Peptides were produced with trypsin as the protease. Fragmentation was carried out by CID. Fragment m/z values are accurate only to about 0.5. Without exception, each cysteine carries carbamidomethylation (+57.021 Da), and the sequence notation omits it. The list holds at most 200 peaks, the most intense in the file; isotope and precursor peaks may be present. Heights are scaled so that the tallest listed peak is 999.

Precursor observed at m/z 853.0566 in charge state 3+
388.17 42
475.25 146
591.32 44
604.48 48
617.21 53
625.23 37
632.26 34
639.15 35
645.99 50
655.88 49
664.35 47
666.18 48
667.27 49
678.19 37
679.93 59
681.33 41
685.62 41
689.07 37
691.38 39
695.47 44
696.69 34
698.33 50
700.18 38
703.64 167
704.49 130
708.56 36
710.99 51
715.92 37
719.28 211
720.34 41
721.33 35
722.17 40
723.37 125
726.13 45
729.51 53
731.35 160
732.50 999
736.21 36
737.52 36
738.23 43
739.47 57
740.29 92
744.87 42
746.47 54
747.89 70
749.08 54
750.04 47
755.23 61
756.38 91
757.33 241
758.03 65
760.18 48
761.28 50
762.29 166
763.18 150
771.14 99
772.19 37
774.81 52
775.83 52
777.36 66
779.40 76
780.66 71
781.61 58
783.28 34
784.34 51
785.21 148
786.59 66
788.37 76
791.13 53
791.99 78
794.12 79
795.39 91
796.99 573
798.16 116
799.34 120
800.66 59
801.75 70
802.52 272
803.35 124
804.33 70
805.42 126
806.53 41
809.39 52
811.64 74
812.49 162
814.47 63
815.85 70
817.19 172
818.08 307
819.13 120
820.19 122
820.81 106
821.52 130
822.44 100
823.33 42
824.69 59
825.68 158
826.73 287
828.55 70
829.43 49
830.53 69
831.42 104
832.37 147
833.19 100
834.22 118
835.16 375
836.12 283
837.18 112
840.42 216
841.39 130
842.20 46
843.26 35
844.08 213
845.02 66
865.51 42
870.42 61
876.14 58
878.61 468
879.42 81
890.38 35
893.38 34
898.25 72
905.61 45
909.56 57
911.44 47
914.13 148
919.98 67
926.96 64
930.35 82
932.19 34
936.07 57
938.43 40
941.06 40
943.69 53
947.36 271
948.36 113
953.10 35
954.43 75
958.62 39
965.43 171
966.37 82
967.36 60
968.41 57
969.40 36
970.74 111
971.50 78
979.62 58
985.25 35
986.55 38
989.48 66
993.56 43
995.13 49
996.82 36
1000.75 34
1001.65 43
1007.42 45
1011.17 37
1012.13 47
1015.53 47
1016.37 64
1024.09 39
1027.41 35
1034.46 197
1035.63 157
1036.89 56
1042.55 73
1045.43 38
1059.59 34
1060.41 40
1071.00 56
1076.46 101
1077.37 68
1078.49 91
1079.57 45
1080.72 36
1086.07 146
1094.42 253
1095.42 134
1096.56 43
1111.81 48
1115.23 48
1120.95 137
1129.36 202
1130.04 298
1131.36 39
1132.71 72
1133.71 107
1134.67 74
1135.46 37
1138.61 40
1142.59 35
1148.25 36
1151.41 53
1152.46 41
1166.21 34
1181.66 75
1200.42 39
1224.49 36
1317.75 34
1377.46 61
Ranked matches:
  DAISTENAYEGPQFSDLDESLQK 99%
Chemical formula: C109H165N27O44
Theoretical neutral mass: 2556.1504 Da
Explained intensity: 26%
Backbone bonds with an ion: 11 of 22
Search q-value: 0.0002
Fragment assignments: 475.25 is y4, 719.28 is y6, 832.37 is y7, 1034.46 is y9, 732.50 is y13^2+, 796.99 is y14^2+, 878.61 is y15^2+, 914.13 is y16^2+, 1086.07 is y19^2+, 617.21 is b6, 731.35 is b7, 965.43 is b9, 1094.42 is b10, 1151.41 is b11, 762.29 is b14^2+, 947.36 is y8 or b9-18, 1076.46 is b10-18 or b20-18^2+, 720.34 is y6 isotope, 833.19 is y7 isotope, 966.37 is b9 isotope, 1095.42 is b10 isotope, 1152.46 is b11 isotope